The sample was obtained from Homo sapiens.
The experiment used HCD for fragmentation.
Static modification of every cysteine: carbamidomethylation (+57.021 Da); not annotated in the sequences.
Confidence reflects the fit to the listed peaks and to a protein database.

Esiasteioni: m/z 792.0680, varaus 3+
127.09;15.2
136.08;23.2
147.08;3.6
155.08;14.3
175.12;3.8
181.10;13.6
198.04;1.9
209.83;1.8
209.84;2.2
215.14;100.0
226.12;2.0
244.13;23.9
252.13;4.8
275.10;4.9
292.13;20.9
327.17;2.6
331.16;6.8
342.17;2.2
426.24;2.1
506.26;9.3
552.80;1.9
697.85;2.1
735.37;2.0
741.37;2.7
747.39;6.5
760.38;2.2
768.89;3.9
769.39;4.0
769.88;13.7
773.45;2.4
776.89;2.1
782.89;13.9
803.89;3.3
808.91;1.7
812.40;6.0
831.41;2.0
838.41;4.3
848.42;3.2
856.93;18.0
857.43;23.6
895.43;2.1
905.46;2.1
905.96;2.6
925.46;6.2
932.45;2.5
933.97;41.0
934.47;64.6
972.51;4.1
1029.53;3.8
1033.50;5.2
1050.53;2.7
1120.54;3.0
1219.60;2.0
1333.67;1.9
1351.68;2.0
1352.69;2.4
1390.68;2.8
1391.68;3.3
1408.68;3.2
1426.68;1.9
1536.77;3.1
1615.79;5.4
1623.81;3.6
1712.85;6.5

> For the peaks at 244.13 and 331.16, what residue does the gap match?
Here the gap is 87.03, a match for serine (S) with its residue mass of 87.03.

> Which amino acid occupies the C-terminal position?
Glutamine, Q.

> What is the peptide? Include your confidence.
PGKPQGPPPQGGRPQGPPQGQSPQ (0.90)

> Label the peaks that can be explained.
y19++ iso1: 934.47
y19++: 933.97
y2: 244.13
y17++ iso1: 857.43
y17++: 856.93
a2: 127.09
b2: 155.08
y3: 331.16
y17: 1712.85
y19-NH3++: 925.46
y16: 1615.79
GPP internal: 252.13
y8: 838.41
y1: 147.08
y14 iso1: 1391.68
y17-NH3++: 848.42
y11: 1120.54
y14: 1390.68
y18++ iso1: 905.96
y18++: 905.46
y9: 895.43
y2-H2O: 226.12
y13: 1333.67